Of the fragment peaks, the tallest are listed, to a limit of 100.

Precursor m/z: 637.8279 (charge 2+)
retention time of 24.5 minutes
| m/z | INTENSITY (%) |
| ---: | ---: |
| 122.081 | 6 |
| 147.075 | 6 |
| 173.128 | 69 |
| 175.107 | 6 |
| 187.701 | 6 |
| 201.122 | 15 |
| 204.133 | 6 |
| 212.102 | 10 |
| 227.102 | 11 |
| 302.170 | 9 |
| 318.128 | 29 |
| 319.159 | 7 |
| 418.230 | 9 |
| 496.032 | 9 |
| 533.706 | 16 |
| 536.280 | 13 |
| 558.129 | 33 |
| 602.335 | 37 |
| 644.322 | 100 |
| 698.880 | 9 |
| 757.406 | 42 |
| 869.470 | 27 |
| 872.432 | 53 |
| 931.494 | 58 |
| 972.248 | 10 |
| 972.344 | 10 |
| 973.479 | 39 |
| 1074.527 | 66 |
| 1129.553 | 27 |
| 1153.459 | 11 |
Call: SLTTDLPEVDGK (confident, 99%)
Modifications: none
Precursor mass error: +0.9 ppm
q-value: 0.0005
From protein: Dynein heavy chain (SS50377_14661, V6LX80)
Position in protein: 728-739
Identified fragments: y2 +GK 204.13; y3 +D 319.16; y4 +V 418.23; y6 +PE 644.32; y7 +L 757.41; y8 +D 872.43; y9 +T 973.48; y10 +T 1074.53; b2 +SL 201.12; b3 +T 302.17; a2 173.13; internal PE 227.10; internal TTD 318.13

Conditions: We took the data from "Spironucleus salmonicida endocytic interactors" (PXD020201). The sample material stems from Spironucleus salmonicida. Recorded for this sample: extract: native anti-HA co-immunoprecipitation eluate. The sample was digested using trypsin. The mass spectrometer used for acquisition was Orbitrap Fusion Lumos.